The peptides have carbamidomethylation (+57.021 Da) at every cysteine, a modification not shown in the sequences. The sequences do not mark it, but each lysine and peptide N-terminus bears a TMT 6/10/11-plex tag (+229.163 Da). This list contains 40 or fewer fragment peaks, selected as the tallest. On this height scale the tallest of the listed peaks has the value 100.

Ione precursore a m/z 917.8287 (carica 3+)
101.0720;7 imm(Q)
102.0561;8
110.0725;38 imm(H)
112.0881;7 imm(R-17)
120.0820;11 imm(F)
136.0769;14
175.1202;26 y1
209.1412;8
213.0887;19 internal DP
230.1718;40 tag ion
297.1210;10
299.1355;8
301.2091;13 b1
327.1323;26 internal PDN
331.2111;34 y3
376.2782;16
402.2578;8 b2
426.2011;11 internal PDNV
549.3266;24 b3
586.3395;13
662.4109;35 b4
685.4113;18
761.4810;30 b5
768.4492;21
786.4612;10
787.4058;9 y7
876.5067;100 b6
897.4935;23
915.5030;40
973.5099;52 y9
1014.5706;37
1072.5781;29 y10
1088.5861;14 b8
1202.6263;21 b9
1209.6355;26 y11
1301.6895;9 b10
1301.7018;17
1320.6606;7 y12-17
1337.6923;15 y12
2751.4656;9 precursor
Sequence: ATFIVDPDNVIQHVSVNNLN(deam)VGR 0.70 / ATFIVDPDNVIQHVSVNN(deam)LNVGR 0.15 / ATFIVDPDNVIQHVSVN(deam)NLNVGR 0.10
The doubt is over which residue is modified.
Observed mass: 2750.464 Da

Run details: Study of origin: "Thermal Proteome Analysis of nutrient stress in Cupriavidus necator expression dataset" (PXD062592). Organism(s): Cupriavidus necator H16. Recorded for this sample: strain: H16; material: cells. The protease here was trypsin. The instrument used was Q Exactive. Where isotope peaks gave a fragment's charge, it was converted to its singly charged m/z.